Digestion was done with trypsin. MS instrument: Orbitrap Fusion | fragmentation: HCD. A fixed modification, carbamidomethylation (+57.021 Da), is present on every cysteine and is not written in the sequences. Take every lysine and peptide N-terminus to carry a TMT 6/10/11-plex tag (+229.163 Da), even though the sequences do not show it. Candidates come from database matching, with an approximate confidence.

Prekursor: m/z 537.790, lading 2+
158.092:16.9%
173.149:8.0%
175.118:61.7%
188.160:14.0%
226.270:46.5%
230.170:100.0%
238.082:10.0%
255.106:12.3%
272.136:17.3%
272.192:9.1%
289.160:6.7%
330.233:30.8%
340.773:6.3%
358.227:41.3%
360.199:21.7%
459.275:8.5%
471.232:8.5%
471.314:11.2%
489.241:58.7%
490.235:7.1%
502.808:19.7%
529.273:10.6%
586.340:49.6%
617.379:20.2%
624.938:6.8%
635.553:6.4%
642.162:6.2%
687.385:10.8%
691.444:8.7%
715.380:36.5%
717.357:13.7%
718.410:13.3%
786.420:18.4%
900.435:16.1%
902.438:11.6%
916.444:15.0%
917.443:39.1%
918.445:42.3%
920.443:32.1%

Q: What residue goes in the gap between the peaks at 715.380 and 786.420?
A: A difference of 71.040 is observed; it matches alanine (A), residue mass 71.037.

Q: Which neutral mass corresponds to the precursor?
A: 1073.565 Da, i.e. (m/z − 1.00728) × 2.

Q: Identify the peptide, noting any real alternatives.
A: QLDEANR (99%)

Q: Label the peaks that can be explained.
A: cleaved tag (230.170); y1 (175.118); y4 (489.241); b3 (586.340); b1 (358.227); b4 (715.380); a1 (330.233); y3 (360.199); b5 (786.420); y2-NH3 (272.136); y1-NH3 (158.092); y6 (717.357); b2 (471.314); a4 (687.385); p-NH3++ (529.273); y4-H2O (471.232); y2 (289.160)

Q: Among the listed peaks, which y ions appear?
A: y1, y2, y3, y4 and y6.

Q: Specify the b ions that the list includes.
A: b1, b2, b3, b4 and b5.

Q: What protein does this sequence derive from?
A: GA-binding protein subunit beta-1 (GABPB1, Q06547), residues 353 to 359.